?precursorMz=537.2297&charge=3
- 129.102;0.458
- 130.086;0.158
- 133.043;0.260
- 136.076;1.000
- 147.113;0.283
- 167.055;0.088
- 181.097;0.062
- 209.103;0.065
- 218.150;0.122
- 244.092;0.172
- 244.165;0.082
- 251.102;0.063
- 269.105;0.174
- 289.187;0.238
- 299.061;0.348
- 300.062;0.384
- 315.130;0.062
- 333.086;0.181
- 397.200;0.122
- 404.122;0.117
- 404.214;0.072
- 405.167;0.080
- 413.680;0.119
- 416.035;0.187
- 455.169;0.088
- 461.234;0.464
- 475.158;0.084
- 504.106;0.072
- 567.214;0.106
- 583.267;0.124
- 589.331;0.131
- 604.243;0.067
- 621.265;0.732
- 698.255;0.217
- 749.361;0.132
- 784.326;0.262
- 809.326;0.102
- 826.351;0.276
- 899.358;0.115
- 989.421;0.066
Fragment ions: 147.113 (y1) | 218.150 (y2) | 289.187 (y3) | 404.214 (y4) | 461.234 (y5) | 621.265 (y6) | 784.326 (y7) | 899.358 (y8) | 397.200 (b3) | 583.267 (b5) | 826.351 (b7) | 413.680 (b7 2+) | 989.421 (b8) | 129.102 (y1-H2O) | 130.086 (y1-NH3) | 604.243 (y6-NH3) | 809.326 (b7-NH3) | 405.167 (b7-NH3 2+) | 209.103 (internal HA) | 244.092 (internal DQ) | 269.105 (internal MH) | 315.130 (internal ADQ) | 333.086 (internal C[+57.0215]GD) | 404.122 (internal C[+57.0215]GDA) | 455.169 (internal MHAD) | 133.043 (Imm-C(cam)) | 136.076 (Imm-Y)
Shortlist:
1) KMHADQDYC[+57.0215]GDAAK, probability 99%
Molecular formula: C65H100N20O24S2
Theoretical neutral mass: 1608.6661 Da
Precursor mass error: +0.7 ppm
Matched intensity: 75%
Bond coverage: 10 of 13
Taxon: Arabidopsis thaliana
Measured neutral mass: 1608.667 Da
Residues the ladder does not order: K1-H3, A4-D5

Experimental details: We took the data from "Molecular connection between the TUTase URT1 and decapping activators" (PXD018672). The sample was sourced from Arabidopsis thaliana.